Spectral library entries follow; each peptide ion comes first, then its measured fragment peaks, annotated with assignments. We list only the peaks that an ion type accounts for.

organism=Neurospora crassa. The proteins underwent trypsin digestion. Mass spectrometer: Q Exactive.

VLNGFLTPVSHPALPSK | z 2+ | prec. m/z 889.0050
331.198[100] [y3]
612.374[86] [y6]
1032.587[73] [y10]
319.141[61] [internal NGF]
185.165[45] [a2]
120.081[35] [immonium F]
129.103[35] [y1-18]
1133.632[29] [y11]
213.160[28] [b2]
234.146[20] [y2]
421.221[20] [internal PVSH]
172.073[19] [internal NG]
110.072[19] [immonium H]
1246.722[19] [y12]
432.224[18] [internal LNGF]
313.189[17] [y3-18]
444.286[16] [y4]
147.113[14] [y1]
384.225[14] [b4]
589.314[11] [internal PVSHPA]
169.098[11] [internal PA]
185.093[11] [internal PS]
215.140[11] [internal LT]
836.470[11] [y8]
282.181[10] [internal PAL]
285.156[10] [internal LNG]
228.135[10] [internal LN]
205.098[9] [internal GF]
130.087[9] [y1-17]
197.129[9] [internal PV]
514.267[9] [b5-17]
327.203[8] [b3]
Chance of being right: 99%